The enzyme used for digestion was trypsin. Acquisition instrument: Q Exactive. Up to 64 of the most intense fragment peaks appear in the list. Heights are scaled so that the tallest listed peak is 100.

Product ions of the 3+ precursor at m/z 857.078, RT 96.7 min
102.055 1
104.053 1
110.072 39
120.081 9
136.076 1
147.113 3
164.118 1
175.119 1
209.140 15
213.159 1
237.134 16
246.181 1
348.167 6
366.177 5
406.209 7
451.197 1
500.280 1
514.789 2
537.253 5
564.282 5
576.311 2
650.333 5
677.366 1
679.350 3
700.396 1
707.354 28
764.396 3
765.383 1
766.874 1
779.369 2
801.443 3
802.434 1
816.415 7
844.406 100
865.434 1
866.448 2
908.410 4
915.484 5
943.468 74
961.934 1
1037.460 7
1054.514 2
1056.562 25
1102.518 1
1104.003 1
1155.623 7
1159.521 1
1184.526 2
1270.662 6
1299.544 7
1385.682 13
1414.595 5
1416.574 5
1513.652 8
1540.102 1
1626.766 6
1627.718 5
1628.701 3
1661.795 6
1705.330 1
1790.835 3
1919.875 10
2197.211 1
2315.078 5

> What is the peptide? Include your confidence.
HVEPLMHVIVDDFEEEIMC(+57.02)VK
ID confidence: 99%
Not ruled out: none close

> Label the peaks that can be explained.
immonium E = 102.055, immonium M = 104.053, immonium H = 110.072, immonium F = 120.081, y1 = 147.113, a2 = 209.140, internal-VI = 213.159, b2 = 237.134, y2 = 246.181, b3-18 = 348.167, b3 = 366.177, y3 = 406.209, y4 = 537.253, b5 = 576.311, y5 = 650.333, b6 = 707.354, b13^2 = 766.874, y6 = 779.369, a7 = 816.415, b7 = 844.406, y7 = 908.410, a8 = 915.484, b8 = 943.468, y8 = 1037.460, b9 = 1056.562, y18^2 = 1102.518, b10 = 1155.623, y9 = 1184.526, b11 = 1270.662, y10 = 1299.544, b12 = 1385.682, y11 = 1414.595, y12 = 1513.652, b14 = 1661.795, b15 = 1790.835, b16 = 1919.875, y19-18 = 2315.078

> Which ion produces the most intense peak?
For m/z 844.406, the assignment is b7: the first 7 residues (HVEPLMH), charge 1+.